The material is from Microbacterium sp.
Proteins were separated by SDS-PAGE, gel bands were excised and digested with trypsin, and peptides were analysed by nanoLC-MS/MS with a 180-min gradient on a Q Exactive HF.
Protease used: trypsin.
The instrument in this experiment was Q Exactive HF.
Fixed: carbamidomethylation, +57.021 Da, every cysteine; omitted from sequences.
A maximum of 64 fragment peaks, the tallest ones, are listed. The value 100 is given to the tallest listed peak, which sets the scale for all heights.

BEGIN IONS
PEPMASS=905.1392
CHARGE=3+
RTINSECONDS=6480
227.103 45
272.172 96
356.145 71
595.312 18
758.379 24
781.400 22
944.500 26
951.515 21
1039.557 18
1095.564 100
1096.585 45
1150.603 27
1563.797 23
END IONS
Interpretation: LGKELDLFSFPEEIGSGLSVWHPR, 90%
Mods: none
Elemental formula: C126H189N31O36
Calculated mass: 2712.3912 Da
Error: +1.7 ppm
Intensity explained: 79%
Stretches of unproven order: L1-F10, P11-I14, G15-S16, G17-L18, S19-V20, W21-H22, P23-R24
Interpreted peaks:
  272.172 y2
  595.312 y4
  781.400 y6
  951.515 y8
  1095.564 y10
  1563.797 y14
  1150.603 b10
  227.103 int PE
  356.145 int PEE